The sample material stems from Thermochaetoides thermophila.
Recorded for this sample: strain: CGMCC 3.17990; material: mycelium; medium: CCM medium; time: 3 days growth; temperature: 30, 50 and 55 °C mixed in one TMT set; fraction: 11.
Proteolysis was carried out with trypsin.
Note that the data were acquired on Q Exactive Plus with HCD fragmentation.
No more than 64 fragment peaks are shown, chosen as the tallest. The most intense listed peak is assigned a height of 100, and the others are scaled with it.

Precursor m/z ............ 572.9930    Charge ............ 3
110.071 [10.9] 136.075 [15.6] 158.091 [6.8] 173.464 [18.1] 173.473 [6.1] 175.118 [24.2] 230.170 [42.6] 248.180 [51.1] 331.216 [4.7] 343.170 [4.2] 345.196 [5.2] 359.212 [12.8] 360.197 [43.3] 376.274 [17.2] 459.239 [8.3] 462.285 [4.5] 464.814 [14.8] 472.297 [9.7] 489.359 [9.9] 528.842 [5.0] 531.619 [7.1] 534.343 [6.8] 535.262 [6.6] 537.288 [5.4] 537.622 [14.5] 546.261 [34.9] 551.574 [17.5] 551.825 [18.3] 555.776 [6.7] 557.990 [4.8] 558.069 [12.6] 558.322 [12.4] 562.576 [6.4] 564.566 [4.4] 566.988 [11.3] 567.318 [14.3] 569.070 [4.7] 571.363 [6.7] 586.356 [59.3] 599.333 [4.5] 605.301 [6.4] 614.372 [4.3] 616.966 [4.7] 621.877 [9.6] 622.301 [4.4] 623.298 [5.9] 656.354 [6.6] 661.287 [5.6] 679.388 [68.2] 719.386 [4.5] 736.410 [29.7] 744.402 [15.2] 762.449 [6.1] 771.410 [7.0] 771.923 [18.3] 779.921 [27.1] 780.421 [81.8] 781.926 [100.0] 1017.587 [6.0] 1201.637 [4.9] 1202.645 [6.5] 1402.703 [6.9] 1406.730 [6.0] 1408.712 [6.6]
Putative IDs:
1. (+229.16)-ELVK(+229.16)QDADNAR [confident]
Calculated monoisotopic mass: 1715.9572 Da; Intensity explained: 42%; Bonds covered: 10 of 10; Organism: Chaetomium thermophilum; Measured neutral mass: 1715.957 Da
Assignments: 175.118 y1; 360.197 y3; 546.261 y5; 661.287 y6; 359.212 b1; 472.297 b2; 571.363 b3; 464.814 b4²⁺; 528.842 b5²⁺; 586.356 b6²⁺; 621.877 b7²⁺; 679.388 b8²⁺; 736.410 b9²⁺; 771.923 b10²⁺; 158.091 y1-NH3; 343.170 y3-NH3; 331.216 a1; 566.988 p-H2O³⁺; 567.318 p-NH3³⁺; 230.170 tag ion